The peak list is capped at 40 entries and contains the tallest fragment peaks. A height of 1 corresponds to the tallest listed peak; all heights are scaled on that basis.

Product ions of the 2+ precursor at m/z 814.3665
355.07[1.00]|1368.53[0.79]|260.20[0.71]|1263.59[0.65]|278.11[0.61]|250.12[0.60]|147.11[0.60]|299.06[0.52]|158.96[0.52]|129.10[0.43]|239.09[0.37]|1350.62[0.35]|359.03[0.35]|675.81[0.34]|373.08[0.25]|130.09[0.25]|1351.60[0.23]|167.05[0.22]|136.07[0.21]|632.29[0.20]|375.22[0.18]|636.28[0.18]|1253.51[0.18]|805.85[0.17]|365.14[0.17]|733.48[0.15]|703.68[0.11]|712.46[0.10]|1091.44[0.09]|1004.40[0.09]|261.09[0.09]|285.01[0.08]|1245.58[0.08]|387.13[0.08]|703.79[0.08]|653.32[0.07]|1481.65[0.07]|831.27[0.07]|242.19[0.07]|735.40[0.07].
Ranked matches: {"NYSPYYNTIDDLK with a sodium ion in place of a proton (+21.982 Da) (unlocalised)": "40%"}
Precursor neutral mass: 1626.718 Da
Peak annotations:
129.10  y1-18
130.09  y1-17
136.07  imm Y
147.11  y1
242.19  y2-18
250.12  a2
260.20  y2
261.09  b2-17
278.11  b2
365.14  b3
375.22  y3
632.29  y10(2+)
675.81  y11(2+)
805.85  parent-17(2+)
1245.58  y10-18
1253.51  b10
1263.59  y10
1350.62  y11
1368.53  b11

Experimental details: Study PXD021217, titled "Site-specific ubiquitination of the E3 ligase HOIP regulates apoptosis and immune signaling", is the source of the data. In terms of species, the sample is from Homo sapiens. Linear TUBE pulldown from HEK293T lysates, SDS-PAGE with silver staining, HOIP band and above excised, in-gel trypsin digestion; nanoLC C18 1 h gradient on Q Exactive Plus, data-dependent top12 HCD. Conditions of this sample: strain: HEK293T; material: cells; extract: GST-linear TUBE pulldown, in-gel tryptic digest. Proteins were digested with trypsin. Tandem mass spectra were obtained by HCD.